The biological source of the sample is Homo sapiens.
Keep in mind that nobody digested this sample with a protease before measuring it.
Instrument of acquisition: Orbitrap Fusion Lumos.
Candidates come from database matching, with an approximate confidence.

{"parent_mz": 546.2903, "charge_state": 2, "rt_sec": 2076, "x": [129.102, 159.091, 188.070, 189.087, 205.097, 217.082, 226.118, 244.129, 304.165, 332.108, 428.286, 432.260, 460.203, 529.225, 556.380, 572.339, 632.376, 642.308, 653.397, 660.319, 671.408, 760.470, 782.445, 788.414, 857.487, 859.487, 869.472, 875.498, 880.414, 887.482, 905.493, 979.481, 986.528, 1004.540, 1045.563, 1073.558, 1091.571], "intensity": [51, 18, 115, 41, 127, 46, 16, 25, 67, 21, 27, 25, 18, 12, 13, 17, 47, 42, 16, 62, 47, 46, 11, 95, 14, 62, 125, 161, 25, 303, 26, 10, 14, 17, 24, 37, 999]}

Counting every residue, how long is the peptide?
Number of residues: 9.

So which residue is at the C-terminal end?
Tryptophan, W.

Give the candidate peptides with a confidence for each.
{"SEDKSIKVW": "almost certain"}

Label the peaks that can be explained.
m/z 1091.571: p
m/z 887.482: b8
m/z 875.498: y7
m/z 205.097: y1
m/z 869.472: b8-H2O
m/z 788.414: b7
m/z 304.165: y2
m/z 660.319: b6
m/z 859.487: a8
m/z 632.376: y5
m/z 760.470: y6
m/z 217.082: b2
m/z 642.308: b6-H2O
m/z 189.087: a2
m/z 428.286: SIKV internal
m/z 244.129: DK internal
m/z 432.260: y3
m/z 332.108: b3
m/z 159.091: immonium W
m/z 460.203: b4
m/z 1004.540: y8
m/z 857.487: y7-H2O
m/z 986.528: y8-H2O
m/z 529.225: b5-H2O